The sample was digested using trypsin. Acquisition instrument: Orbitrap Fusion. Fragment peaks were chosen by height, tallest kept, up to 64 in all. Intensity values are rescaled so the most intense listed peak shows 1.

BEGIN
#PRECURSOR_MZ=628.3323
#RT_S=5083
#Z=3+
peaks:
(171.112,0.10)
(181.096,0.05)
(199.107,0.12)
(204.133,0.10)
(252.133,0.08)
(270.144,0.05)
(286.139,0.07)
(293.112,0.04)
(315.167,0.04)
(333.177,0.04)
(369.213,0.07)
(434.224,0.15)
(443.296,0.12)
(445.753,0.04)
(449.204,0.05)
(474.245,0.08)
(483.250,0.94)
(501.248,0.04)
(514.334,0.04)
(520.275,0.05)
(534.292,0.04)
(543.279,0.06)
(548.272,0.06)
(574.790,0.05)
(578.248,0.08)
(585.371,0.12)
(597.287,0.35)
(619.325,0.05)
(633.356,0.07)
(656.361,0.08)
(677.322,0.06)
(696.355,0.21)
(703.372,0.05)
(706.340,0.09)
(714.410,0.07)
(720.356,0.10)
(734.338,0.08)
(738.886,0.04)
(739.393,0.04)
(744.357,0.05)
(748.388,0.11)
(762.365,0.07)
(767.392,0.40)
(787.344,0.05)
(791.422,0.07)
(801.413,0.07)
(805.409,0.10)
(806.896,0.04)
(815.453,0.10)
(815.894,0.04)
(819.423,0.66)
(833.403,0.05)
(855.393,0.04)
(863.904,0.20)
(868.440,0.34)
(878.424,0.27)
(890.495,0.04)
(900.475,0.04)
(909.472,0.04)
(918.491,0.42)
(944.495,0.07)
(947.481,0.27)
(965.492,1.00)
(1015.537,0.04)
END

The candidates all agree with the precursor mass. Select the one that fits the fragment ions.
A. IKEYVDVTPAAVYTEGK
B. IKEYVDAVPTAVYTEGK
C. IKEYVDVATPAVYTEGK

Final answer: B, IKEYVDAVPTAVYTEGK.

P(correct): 99%
Assigned peaks: 965.49 [y9]; 483.25 [y9++]; 819.42 [b7]; 918.49 [b8]; 767.39 [y7]; 597.29 [y5]; 868.44 [y8]; 947.48 [y9-H2O]; 696.36 [y6]; 434.22 [y4]; 199.11 [int PT]; 748.39 [b6]; 171.11 [int AV]; 204.13 [y2]; 474.25 [y9-H2O++]; 252.13 [int PTA-H2O]; 801.41 [b7-H2O]; 633.36 [b5]; 369.21 [int AVPT]; 286.14 [int VDA]; 181.10 [int PT-H2O]; 449.20 [int YVDA]; 270.14 [int PTA]; 520.28 [int KEYV]; 1015.54 [b9]; 890.50 [a8]; 315.17 [y3-H2O]; 900.48 [b8-H2O]; 333.18 [y3]; 534.29 [b4]; 293.11 [int EY]